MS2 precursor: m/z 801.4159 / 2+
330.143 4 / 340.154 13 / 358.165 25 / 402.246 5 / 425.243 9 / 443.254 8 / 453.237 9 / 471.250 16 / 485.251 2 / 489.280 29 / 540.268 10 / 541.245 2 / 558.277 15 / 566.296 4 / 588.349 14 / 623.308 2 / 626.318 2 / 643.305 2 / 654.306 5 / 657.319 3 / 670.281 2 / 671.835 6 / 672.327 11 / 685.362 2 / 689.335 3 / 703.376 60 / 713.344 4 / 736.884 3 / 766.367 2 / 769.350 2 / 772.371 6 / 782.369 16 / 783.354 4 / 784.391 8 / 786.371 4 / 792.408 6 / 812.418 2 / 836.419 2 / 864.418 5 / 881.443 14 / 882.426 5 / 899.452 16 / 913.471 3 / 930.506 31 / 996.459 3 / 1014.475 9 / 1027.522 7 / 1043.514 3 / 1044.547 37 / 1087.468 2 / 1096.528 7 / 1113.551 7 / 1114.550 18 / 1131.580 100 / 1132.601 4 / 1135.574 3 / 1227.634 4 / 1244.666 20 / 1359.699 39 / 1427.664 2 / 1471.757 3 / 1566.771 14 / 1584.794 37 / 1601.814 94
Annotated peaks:
402.246 y3
489.280 y4
588.349 y5
703.376 y6
930.506 y8
1044.547 y9
1131.580 y10
566.296 y10^2
1244.666 y11
1359.699 y12
736.884 y13^2
358.165 b3
471.250 b4
558.277 b5
672.327 b6
899.452 b8
1014.475 b9
1113.551 b10
685.362 y6-H2O
913.471 y8-NH3
1027.522 y9-NH3
1114.550 y10-NH3
1227.634 y11-NH3
671.835 y12-NH3^2
340.154 b3-H2O
453.237 b4-H2O
540.268 b5-H2O
654.306 b6-H2O
782.369 b7-H2O
783.354 b7-NH3
881.443 b8-H2O
882.426 b8-NH3
996.459 b9-H2O
1096.528 b10-NH3
443.254 a4
792.408 p-H2O^2
1601.814 p
330.143 internal-SNQ
Top candidate: EIDISNQVDVSNLR [near certain]
Formula: C66H112N20O26 | Calculated monoisotopic mass: 1600.8057 Da | Precursor mass error: +7.2 ppm | Explained intensity: 84% | Cleavages seen: 10 of 13 | Observed mass: 1600.817 Da | Stretches of unproven order: Q7-V8, N12-R14

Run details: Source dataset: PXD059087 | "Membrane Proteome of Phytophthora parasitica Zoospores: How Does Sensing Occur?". Sample origin: Phytophthora nicotianae. Sample conditions: material: zoospore flagella membrane fraction; time: zoospore stage; medium: V8 liquid medium, then 2% water agar for 7 days, zoospores released in water; extract: membrane-enriched (Mem-PER), SDS-PAGE gel band in-gel tryptic digest. Protein cleavage by trypsin. The mass spectrometer used for acquisition was timsTOF Pro.